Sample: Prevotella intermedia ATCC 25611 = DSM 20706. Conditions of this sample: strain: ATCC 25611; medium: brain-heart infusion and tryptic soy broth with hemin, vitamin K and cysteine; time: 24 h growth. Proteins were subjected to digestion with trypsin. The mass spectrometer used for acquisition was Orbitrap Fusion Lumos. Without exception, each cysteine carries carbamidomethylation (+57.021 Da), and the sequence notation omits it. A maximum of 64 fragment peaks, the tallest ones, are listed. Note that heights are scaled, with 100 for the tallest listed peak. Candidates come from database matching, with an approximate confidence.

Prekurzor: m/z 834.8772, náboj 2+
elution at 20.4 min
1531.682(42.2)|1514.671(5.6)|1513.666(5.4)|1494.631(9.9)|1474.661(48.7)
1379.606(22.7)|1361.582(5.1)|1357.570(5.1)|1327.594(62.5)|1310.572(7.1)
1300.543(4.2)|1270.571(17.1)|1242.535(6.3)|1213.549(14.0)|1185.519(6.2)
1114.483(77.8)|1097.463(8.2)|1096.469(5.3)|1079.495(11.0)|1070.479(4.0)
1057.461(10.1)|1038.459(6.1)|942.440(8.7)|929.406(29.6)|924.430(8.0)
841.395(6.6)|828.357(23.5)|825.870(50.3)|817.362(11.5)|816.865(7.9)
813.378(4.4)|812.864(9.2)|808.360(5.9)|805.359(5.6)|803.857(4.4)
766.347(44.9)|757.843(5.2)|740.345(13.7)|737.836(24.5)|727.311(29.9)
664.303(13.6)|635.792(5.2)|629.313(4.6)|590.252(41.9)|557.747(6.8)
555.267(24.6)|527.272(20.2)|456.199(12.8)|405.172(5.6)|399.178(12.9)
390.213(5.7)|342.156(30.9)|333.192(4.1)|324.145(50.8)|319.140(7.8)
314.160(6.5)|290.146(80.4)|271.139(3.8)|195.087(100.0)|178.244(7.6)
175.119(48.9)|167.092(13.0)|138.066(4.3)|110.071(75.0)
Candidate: HGFGGVGQTTHGQDDR, very high
Modified residues: none; Formula: C68H101N25O25; Calculated mass: 1667.7400 Da; Explained intensity: 91%; Bond coverage: 14 of 15; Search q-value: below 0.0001; Protein's organism: Prevotella intermedia; Measured neutral mass: 1667.740 Da
Annotated peaks:
1531.682(42.2) <y(15)>|1514.671(5.6) <y(15)-NH3>|1513.666(5.4) <y(15)-H2O>|1494.631(9.9) <b(15)>|1474.661(48.7) <y(14)>
1379.606(22.7) <b(14)>|1361.582(5.1) <?>|1357.570(5.1) <?>|1327.594(62.5) <y(13)>|1310.572(7.1) <y(13)-NH3>
1300.543(4.2) <?>|1270.571(17.1) <y(12)>|1242.535(6.3) <?>|1213.549(14.0) <y(11)>|1185.519(6.2) <?>
1114.483(77.8) <y(10)>|1097.463(8.2) <y(10)-NH3>|1096.469(5.3) <y(10)-H2O>|1079.495(11.0) <b(11)>|1070.479(4.0) <?>
1057.461(10.1) <y(9)>|1038.459(6.1) <?>|942.440(8.7) <b(10)>|929.406(29.6) <y(8)>|924.430(8.0) <b(10)-H2O>
841.395(6.6) <b(9)>|828.357(23.5) <y(7)>|825.870(50.3) <p-H2O++>|817.362(11.5) <?>|816.865(7.9) <?>
813.378(4.4) <?>|812.864(9.2) <?>|808.360(5.9) <?>|805.359(5.6) <?>|803.857(4.4) <?>
766.347(44.9) <y(15)++>|757.843(5.2) <?>|740.345(13.7) <b(8)>|737.836(24.5) <y(14)++>|727.311(29.9) <y(6)>
664.303(13.6) <y(13)++>|635.792(5.2) <y(12)++>|629.313(4.6) <?>|590.252(41.9) <y(5)>|557.747(6.8) <y(10)++>
555.267(24.6) <b(6)>|527.272(20.2) <a(6)>|456.199(12.8) <b(5)>|405.172(5.6) <y(3)>|399.178(12.9) <b(4)>
390.213(5.7) <?>|342.156(30.9) <b(3)>|333.192(4.1) <?>|324.145(50.8) <b(3)-H2O>|319.140(7.8) <GFGG internal>
314.160(6.5) <a(3)>|290.146(80.4) <y(2)>|271.139(3.8) <GGVG internal>|195.087(100.0) <b(2)>|178.244(7.6) <?>
175.119(48.9) <y(1)>|167.092(13.0) <a(2)>|138.066(4.3) <?>|110.071(75.0) <H immonium>